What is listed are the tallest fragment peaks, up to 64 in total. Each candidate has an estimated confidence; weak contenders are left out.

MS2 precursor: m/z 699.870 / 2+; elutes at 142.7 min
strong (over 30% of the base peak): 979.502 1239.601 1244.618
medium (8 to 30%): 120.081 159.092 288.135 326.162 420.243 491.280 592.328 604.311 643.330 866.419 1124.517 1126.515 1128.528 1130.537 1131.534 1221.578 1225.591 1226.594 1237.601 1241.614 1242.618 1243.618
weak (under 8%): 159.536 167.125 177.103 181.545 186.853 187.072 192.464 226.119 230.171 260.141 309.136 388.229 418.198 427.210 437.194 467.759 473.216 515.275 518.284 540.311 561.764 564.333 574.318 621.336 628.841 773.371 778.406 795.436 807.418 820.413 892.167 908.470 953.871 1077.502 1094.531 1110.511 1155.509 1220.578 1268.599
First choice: [+304.2071]-DATWREGFL
Probability correct: 0.99
Formula: C58[13C]7H96N14[15N]2O18; From protein: Septin 8 (Septin8, B1AQZ0); Organism: Mus musculus; Order not shown by the fragments: E6-L9
Marked peaks:
  120.081 imm(F)
  159.092 imm(W)
  420.243 b1
  467.759 b5(2+)
  491.280 b2
  515.275 int(ATWR)
  564.333 a3
  574.318 b3-18
  592.328 b3
  604.311 y5-17
  621.336 y5
  778.406 b4
  807.418 y6
  908.470 y7
  979.502 y8

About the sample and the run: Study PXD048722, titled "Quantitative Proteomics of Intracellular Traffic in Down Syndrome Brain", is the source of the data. In terms of species, the sample is from Mus musculus. Cortex synaptic (Triton-insoluble) fraction; urea/thiourea extraction, barocycler trypsin digestion, TMTpro 16plex labelling, high-pH reversed-phase fractionation with concatenation; nanoLC C18 on Orbitrap Eclipse with FAIMS (CV -45/-60/-75), HCD MS2. Proteins were cut into peptides with trypsin.